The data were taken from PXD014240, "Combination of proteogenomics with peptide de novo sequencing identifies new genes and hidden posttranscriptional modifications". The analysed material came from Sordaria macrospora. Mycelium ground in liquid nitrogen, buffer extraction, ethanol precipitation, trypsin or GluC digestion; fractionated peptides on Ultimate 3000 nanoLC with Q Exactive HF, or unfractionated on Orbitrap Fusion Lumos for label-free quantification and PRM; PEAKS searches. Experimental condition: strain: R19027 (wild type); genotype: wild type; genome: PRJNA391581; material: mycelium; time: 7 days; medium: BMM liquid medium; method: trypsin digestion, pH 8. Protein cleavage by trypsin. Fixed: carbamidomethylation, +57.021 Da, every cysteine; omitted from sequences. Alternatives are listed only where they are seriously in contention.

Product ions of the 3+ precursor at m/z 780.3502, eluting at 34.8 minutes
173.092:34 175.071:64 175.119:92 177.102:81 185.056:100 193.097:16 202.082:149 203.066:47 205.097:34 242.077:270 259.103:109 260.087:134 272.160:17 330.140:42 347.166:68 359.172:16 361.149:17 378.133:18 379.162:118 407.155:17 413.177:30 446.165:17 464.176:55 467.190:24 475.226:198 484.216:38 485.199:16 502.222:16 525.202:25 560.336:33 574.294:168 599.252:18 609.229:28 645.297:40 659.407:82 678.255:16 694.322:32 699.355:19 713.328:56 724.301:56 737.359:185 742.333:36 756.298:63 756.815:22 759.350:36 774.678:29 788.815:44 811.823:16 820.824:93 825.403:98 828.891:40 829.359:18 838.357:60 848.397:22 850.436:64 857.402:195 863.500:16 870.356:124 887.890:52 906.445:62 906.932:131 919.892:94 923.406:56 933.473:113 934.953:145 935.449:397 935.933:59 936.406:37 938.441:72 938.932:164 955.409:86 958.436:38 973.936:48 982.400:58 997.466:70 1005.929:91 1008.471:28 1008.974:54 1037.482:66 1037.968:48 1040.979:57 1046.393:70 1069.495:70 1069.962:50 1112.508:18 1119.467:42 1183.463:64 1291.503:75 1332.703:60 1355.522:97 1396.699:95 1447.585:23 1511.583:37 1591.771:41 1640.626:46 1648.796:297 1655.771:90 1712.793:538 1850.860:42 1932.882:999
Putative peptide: DSGFGYGGSDRKDM(+15.99)LYVGGGER
Probability correct: 99%
Mods: oxidation on M14; Chemical formula: C98H147N29O36S; Precursor mass error: +0.1 ppm; Share of listed intensity explained: 52%; Precursor neutral mass: 2338.029 Da; Stretches of unproven order: D1-S2, G8-D10, R11-K12, G18-E21
Fragment assignments: 175.071 (a2); 175.119 (y1); 177.102 (int(GF-CO)); 185.056 (b2-H2O); 202.082 (int(GGS)); 203.066 (b2); 205.097 (int(GF)); 242.077 (b3-H2O); 260.087 (b3); 379.162 (a4); 407.155 (b4); 446.165 (b5-H2O); 464.176 (b5); 475.226 (y5); 574.294 (y6); 609.229 (b6-H2O); 737.359 (y7); 774.678 (precursor-NH3^3+); 848.397 (y16-NH3^2+); 850.436 (y8); 933.473 (y9-CH4SO); 938.441 (y17^2+); 958.436 (y18-NH3^2+); 997.466 (y9); 1112.508 (y10); 1332.703 (y12-CH4SO); 1396.699 (y12); 1591.771 (y15-CH4SO); 1648.796 (y16-CH4SO); 1655.771 (y15); 1712.793 (y16); 1932.882 (y18)